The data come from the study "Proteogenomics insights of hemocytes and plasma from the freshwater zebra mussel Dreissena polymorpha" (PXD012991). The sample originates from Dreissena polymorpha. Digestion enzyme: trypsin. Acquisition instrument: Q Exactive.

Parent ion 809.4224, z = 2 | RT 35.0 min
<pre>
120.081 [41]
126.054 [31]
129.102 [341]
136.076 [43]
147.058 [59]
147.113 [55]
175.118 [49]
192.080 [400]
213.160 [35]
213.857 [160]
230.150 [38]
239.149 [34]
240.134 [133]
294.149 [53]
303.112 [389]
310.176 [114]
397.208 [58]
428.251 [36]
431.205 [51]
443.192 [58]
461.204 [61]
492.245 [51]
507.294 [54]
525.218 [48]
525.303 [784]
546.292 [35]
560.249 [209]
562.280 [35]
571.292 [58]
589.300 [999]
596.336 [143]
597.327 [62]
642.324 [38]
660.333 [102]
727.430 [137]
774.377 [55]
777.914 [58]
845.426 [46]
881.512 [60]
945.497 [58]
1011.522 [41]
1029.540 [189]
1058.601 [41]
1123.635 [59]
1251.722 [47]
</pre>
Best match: (+43.01)-MQKEITALAPPTM(+15.99)K [85%]
Elemental formula: C69H120N18O22S2; Monoisotopic mass: 1616.8266 Da; Explained intensity: 72%; Cleavages seen: 11 of 13; Neutral mass: 1616.830 Da; Order not fixed by the main ion series: M1-Q2, P11-T12
What each peak is: 147.113 (y(1)), 294.149 (y(2)), 492.245 (y(4)), 589.300 (y(5)), 660.333 (y(6)), 945.497 (y(9)), 1058.601 (y(10)), 303.112 (b(2)), 431.205 (b(3)), 560.249 (b(4)), 774.377 (b(6)), 845.426 (b(7)), 1029.540 (b(9)), 129.102 (y(1)-H2O), 230.150 (y(2)-CH4SO), 428.251 (y(4)-CH4SO), 525.303 (y(5)-CH4SO), 571.292 (y(5)-H2O), 596.336 (y(6)-CH4SO), 642.324 (y(6)-H2O), 881.512 (y(9)-CH4SO), 1123.635 (y(11)-CH4SO), 1251.722 (y(12)-CH4SO), 1011.522 (b(9)-H2O), 147.058 (a(1)), 443.192 (internal PPTM(+15.99))